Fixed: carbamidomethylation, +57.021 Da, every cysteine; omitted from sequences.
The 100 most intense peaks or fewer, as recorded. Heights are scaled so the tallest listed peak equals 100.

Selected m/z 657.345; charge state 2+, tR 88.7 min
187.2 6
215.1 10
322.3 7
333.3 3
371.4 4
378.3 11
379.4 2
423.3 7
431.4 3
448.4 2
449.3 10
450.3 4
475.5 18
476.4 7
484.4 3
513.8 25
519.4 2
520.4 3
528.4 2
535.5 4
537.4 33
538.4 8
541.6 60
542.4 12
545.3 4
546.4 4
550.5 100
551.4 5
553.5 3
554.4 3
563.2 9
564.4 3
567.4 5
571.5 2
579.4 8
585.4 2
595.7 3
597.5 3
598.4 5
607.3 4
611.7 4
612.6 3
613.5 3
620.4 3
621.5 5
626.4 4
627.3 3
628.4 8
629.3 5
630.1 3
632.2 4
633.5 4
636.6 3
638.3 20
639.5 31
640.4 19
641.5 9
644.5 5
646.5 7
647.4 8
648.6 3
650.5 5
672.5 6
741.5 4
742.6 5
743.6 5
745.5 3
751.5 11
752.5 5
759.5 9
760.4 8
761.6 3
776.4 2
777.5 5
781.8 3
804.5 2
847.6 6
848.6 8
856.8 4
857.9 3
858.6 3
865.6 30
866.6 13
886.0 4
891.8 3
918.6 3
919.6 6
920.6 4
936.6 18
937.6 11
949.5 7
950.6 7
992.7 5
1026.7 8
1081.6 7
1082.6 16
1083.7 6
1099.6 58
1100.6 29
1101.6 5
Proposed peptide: TIYANTINTFR
Match confidence: 99%
Competing matches: n/a
Theoretical neutral mass: 1312.6776 Da
Cleavages seen: 8 of 10
Measured neutral mass: 1312.675 Da
Cleavage: one end was not made by the enzyme
Order not shown by the fragments: T1-I2, F10-R11
Fragment ions: a(2) (187.2), b(2) (215.1), y(2) (322.3), b(3) (378.3), b(3) M+1 (379.4), y(3) (423.3), b(4)-H2O (431.4), b(4) (449.3), b(4) M+1 (450.3), y(4) (537.4), y(4) M+1 (538.4), y(9)-H2O++ (541.6), b(5)-H2O (545.3), b(5)-NH3 (546.4), y(9)++ (550.5), b(5) (563.2), b(5) M+1 (564.4), b(6)-H2O (646.5), b(6)-NH3 (647.4), b(6)-NH3 M+1 (648.6), y(5) (650.5), y(6) (751.5), y(6) M+1 (752.5), b(7)-H2O (759.5), b(7) (777.5), y(7)-H2O (847.6), y(7) (865.6), y(7) M+1 (866.6), y(8)-H2O (918.6), y(8) (936.6), y(8) M+1 (937.6), b(9) (992.7), y(9)-H2O (1081.6), y(9)-NH3 (1082.6), y(9)-NH3 M+1 (1083.7), y(9) (1099.6), y(9) M+1 (1100.6)

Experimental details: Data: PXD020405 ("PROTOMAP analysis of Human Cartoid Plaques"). Species sampled: Homo sapiens. 100 µg protein extract separated on 10% SDS-PAGE; each lane cut into 22 bands, in-gel trypsin digestion; label-free LC-MS/MS on LTQ or LTQ Orbitrap Velos. Proteolysis: trypsin. Acquired with CID fragmentation. Low-resolution MS/MS; allow 0.5 m/z on fragment masses.